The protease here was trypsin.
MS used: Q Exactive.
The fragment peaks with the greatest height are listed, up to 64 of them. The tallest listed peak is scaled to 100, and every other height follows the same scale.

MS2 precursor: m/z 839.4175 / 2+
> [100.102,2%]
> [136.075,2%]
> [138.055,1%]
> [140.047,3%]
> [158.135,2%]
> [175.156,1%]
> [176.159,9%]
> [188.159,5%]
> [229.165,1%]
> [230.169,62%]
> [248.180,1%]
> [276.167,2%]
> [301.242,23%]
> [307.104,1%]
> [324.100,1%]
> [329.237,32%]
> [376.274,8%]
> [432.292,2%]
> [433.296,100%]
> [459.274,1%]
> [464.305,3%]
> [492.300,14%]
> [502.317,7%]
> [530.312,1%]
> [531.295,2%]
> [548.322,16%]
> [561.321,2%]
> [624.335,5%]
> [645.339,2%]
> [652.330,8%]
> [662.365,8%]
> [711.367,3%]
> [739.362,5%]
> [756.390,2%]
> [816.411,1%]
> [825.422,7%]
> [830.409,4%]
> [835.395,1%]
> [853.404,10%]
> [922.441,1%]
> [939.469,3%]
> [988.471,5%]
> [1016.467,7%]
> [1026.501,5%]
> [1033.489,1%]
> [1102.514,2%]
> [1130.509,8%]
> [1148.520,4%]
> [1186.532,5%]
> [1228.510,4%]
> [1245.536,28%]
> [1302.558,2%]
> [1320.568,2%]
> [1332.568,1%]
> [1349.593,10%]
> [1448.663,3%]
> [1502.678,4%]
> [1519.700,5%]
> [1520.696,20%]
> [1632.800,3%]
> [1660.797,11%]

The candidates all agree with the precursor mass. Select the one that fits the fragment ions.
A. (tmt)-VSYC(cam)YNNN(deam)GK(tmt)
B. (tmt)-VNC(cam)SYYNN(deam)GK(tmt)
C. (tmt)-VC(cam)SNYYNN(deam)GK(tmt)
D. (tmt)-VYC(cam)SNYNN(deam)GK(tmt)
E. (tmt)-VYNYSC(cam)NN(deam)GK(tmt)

Which one? D, (tmt)-VYC(cam)SNYNN(deam)GK(tmt).

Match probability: 99%
Assignments: imm(Y) at 136.075, whole tag at 230.169, a1 at 301.242, int(YC(cam)) at 324.100, b1 at 329.237, y1 at 376.274, y2 at 433.296, a2 at 464.305, b2 at 492.300, y3-18 at 530.312, y3-17 at 531.295, y3 at 548.322, a3 at 624.335, y4-17 at 645.339, b3 at 652.330, y4 at 662.365, a4 at 711.367, b4 at 739.362, y5 at 825.422, parent-18^2 at 830.409, b5-18 at 835.395, b5 at 853.404, y6-17 at 922.441, y6 at 939.469, a6 at 988.471, b6 at 1016.467, y7 at 1026.501, a7 at 1102.514, b7 at 1130.509, y8 at 1186.532, b8-17 at 1228.510, b8 at 1245.536, b9 at 1302.558, y9-17 at 1332.568, y9 at 1349.593